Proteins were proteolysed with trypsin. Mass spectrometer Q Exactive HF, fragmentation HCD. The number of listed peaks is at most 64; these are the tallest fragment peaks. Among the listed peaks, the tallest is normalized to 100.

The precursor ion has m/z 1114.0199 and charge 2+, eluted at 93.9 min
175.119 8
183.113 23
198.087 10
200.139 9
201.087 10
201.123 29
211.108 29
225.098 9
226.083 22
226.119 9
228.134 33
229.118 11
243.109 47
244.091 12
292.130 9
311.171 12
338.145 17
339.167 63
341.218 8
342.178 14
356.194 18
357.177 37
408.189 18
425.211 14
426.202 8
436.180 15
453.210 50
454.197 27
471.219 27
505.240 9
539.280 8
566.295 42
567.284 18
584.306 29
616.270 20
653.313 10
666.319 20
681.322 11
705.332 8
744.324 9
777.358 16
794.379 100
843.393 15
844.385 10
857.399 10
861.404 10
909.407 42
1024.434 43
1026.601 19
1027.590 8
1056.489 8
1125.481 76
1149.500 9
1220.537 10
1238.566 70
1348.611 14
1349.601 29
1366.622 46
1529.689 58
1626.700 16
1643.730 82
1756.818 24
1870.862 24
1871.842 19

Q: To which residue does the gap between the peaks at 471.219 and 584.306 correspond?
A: Here the gap is 113.087, a match for leucine or isoleucine (L/I) with its residue mass of 113.084.

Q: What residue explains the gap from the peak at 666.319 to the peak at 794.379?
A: A gap of 128.060 fits glutamine (Q), residue mass 128.059.

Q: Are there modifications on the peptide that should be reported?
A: No.

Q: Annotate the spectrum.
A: internal-VQ-CO = 200.139, y2-H2O = 201.087, a2 = 201.123, b2-H2O = 211.108, internal-VQ = 228.134, b2 = 229.118, internal-QN = 243.109, internal-DQ = 244.091, internal-YQ = 292.130, b3-H2O = 339.167, internal-VQN = 342.178, internal-QNL = 356.194, b3 = 357.177, b4-H2O = 453.210, b4-NH3 = 454.197, b4 = 471.219, internal-NLNY = 505.240, b5-H2O = 566.295, b5 = 584.306, y5 = 666.319, b6-NH3 = 681.322, y6-NH3 = 777.358, y6 = 794.379, b7-H2O = 843.393, b7-NH3 = 844.385, b7 = 861.404, y7 = 909.407, y8 = 1024.434, y9 = 1125.481, y10 = 1238.566, y11-H2O = 1348.611, y11-NH3 = 1349.601, y11 = 1366.622, y12 = 1529.689, y13-NH3 = 1626.700, y13 = 1643.730, y14 = 1756.818, y15 = 1870.862

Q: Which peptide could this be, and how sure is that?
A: EVQNLNYQLTDDQRQYEA
Estimated probability: 99%

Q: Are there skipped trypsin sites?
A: 1 left uncut: after R14.

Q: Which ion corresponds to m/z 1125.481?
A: The signal at m/z 1125.481 corresponds to y9, namely the last 9 residues (TDDQRQYEA), charge 1+.